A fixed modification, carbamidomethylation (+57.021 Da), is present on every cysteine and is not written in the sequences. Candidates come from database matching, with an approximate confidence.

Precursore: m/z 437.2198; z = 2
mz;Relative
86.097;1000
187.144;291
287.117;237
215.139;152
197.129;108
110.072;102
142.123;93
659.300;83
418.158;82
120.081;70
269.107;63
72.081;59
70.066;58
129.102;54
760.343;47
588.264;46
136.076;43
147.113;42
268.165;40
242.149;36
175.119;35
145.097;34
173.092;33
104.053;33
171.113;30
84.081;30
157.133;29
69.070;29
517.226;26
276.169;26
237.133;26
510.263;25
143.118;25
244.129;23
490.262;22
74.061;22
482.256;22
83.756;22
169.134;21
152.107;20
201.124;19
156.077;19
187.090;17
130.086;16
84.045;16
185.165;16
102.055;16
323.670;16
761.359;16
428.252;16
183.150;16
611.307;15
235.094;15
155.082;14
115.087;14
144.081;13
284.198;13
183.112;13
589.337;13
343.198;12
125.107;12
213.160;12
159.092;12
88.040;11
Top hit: ITAAVMHM (confidence 99%)
Mods: none
Monoisotopic mass: 872.4248 Da
Precursor mass error: +0.2 ppm
Intensity explained: 72%
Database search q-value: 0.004
Neutral mass: 872.425 Da
Order not fixed by the main ion series: H7-M8
What each peak is:
ion	m/z
V immonium	72.08
T immonium	74.06
L/I immonium	86.10
M immonium	104.05
H immonium	110.07
internal AV-28	143.12
internal TA-28	145.10
internal TA-18	155.08
internal AV	171.11
internal TA	173.09
a2	187.14
b2-18	197.13
b2	215.14
internal AAV	242.15
internal TAA	244.13
b3-18	268.17
y2-18	269.11
y2	287.12
internal TAAV	343.20
y3	418.16
y4	517.23
y5	588.26
y6	659.30
y7	760.34

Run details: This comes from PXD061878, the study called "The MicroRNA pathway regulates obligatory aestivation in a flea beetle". Organism: Psylliodes chrysocephalus. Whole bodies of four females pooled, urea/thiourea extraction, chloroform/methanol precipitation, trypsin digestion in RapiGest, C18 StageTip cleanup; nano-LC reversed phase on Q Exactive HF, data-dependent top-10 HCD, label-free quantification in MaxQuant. Recorded for this sample: material: whole body, adult females (pool of 4). For digestion, trypsin was used. Precursors were fragmented using HCD.